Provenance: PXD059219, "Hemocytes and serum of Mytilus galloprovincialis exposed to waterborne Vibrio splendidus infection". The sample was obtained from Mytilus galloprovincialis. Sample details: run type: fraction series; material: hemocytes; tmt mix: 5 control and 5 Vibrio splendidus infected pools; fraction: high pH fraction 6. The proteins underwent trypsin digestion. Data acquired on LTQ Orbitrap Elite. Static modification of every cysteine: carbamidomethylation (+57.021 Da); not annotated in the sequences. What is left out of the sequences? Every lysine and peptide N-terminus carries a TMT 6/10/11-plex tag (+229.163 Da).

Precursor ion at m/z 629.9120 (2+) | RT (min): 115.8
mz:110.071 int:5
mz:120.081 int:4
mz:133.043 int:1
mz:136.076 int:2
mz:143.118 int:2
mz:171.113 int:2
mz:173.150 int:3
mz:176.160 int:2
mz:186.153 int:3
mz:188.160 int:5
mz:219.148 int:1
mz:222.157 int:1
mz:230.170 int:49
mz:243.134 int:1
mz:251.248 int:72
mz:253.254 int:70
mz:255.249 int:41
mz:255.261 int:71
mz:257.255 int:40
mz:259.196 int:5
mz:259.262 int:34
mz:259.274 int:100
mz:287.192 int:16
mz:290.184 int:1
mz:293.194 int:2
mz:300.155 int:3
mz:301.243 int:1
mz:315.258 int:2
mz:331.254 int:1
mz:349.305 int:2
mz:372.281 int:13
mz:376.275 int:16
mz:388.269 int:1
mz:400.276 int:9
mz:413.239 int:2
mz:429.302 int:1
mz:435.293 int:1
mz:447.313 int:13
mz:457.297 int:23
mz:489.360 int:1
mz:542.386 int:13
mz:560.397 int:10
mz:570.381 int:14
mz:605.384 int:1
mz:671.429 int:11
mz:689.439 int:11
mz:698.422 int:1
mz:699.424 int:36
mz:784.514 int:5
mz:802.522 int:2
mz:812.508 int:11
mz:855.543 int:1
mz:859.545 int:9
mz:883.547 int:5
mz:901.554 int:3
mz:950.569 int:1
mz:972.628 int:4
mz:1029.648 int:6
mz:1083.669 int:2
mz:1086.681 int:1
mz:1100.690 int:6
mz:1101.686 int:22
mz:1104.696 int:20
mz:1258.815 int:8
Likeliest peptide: GLGIEIAK
How sure: 99%
PTMs: only the fixed ones
Formula: C52[13C]8H105N11[15N]2O15
Mass error: +2.6 ppm
Intensity explained: 35%
Bonds covered: 7 of 7
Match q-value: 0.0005
Organism: Mytilus galloprovincialis
Neutral mass: 1257.809 Da
Residues whose order the peaks leave open: none
Marked peaks:
- whole tag, 230.170
- a1, 259.196
- b1, 287.192
- int. GIE, 300.155
- a2, 372.281
- y1, 376.275
- b2, 400.276
- int. LGIE, 413.239
- a3, 429.302
- y2, 447.313
- b3, 457.297
- y3-18, 542.386
- y3, 560.397
- b4, 570.381
- y4-18, 671.429
- y4, 689.439
- b5, 699.424
- y5-18, 784.514
- y5, 802.522
- b6, 812.508
- y6, 859.545
- b7, 883.547
- y7, 972.628
- prec, 1258.815